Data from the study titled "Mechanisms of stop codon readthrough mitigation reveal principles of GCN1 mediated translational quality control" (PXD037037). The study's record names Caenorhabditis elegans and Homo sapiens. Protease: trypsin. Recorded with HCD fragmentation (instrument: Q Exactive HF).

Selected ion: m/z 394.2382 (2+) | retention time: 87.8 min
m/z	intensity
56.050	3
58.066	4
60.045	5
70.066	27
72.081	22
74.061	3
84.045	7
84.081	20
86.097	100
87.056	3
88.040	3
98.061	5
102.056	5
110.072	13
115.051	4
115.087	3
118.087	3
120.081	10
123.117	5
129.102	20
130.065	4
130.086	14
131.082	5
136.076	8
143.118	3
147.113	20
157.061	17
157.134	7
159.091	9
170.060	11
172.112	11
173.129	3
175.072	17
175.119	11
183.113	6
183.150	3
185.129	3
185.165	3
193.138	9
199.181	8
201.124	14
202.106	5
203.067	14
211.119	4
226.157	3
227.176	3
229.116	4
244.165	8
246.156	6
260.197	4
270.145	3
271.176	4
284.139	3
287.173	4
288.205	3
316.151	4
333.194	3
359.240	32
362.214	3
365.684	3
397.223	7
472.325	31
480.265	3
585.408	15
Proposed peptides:
- SDLIARL (0.75)
Observed mass: 786.462 Da
Assignments: 288.205 (y2 +RL); 359.240 (y3 +A); 472.325 (y4 +I); 585.408 (y5 +L); 203.067 (b2 +SD); 316.151 (b3 +L); 271.176 (y2-NH3); 60.045 (a1); 175.072 (a2); 86.097 (L/I immonium); 88.040 (D immonium)